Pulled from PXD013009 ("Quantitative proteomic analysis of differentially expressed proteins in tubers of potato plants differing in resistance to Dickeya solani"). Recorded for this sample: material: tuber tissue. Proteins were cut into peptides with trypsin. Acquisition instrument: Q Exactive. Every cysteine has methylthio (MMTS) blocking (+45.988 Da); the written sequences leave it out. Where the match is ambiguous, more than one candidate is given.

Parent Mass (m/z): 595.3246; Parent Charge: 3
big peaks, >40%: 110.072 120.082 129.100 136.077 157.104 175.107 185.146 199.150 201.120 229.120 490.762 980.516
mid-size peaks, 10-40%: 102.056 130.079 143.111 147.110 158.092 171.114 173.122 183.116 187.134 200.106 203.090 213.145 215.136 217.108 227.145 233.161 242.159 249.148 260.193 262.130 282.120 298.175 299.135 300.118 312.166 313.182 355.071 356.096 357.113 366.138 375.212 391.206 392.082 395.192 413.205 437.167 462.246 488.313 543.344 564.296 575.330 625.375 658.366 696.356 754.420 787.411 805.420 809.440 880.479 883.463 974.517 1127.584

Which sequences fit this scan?
LDTTIIFPEEHLLSR
Conf.: 0.99
Not ruled out: none found

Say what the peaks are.
102.056 is imm(E) | 110.072 is imm(H) | 120.082 is imm(F) | 158.092 is y1-17 | 201.120 is a2 | 229.120 is b2 | 413.205 is b4-18 | 490.762 is y8(2+) | 564.296 is y9(2+) | 625.375 is y5 | 754.420 is y6 | 805.420 is b14(2+) | 883.463 is y7 | 980.516 is y8 | 1127.584 is y9

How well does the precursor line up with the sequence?
The theoretical m/z is 595.3245, which gives an error of +0.2 ppm.

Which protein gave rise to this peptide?
monodehydroascorbate reductase (NADH) (KY290_035469, A0ABQ7U7V3), residues 231 to 245.